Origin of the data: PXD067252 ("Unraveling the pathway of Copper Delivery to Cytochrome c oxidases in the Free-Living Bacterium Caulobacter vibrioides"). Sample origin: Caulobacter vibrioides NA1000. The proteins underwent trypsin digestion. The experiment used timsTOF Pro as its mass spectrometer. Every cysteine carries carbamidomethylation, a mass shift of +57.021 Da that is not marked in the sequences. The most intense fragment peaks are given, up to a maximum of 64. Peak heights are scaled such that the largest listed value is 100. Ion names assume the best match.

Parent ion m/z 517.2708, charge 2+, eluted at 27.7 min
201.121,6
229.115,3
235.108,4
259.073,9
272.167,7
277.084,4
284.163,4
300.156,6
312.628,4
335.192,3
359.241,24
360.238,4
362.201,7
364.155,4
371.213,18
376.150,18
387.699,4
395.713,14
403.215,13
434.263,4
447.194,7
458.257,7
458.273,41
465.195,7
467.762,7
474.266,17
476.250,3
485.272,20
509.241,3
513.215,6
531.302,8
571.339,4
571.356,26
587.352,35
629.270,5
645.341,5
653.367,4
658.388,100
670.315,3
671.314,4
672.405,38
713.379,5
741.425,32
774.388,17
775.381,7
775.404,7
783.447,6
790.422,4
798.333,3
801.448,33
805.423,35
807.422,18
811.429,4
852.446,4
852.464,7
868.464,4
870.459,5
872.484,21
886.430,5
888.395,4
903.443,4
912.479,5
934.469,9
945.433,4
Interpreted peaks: 359.241 = y3 +ALR; 474.266 = y4 +D; 587.352 = y5 +I; 658.388 = y6 +A; 805.423 = y7 +M[Oxidation]; 403.215 = y7 2+; 934.469 = y8 +E; 229.115 = b2 +VE; 376.150 = b3 +M[Oxidation]; 447.194 = b4 +A; 741.425 = y7-CH4SO; 371.213 = y7-CH4SO 2+; 201.121 = a2; 485.272 = precursor-CH4SO 2+; 300.156 = internal AID
Call: VEM[Oxidation]AIDALR (very high, 99%)
Mods: oxidation on M3; Elemental formula: C43H76N12O15S; Calculated monoisotopic mass: 1032.5274 Da; Explained intensity: 46%; Backbone bonds with an ion: 6 of 8; Organism: Caulobacter vibrioides; Precursor neutral mass: 1032.527 Da